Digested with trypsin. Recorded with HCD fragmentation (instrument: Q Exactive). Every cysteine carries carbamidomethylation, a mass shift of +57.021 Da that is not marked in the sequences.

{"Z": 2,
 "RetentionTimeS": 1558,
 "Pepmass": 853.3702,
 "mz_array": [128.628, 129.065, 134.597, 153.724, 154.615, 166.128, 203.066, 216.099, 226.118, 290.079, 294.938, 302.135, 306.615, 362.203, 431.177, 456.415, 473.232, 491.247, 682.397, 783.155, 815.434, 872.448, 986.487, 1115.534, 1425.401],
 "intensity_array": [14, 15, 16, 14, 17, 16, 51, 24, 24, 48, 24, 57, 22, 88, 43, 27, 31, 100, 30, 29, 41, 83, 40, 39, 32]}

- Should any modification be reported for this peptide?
  No modification to report.

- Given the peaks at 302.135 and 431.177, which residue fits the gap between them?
  The gap is 129.042, which matches glutamate (E), residue mass 129.043.

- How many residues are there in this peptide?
  15 residues long.

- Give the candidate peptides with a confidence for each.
  SDVECENGPQVESQK
Match confidence: 0.99

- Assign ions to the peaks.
  203.066 is b2; 216.099 is SQ internal; 226.118 is PQ internal; 290.079 is EC internal; 302.135 is b3; 362.203 is y3; 431.177 is b4; 473.232 is y4-H2O; 491.247 is y4; 815.434 is y7; 872.448 is y8; 986.487 is y9; 1115.534 is y10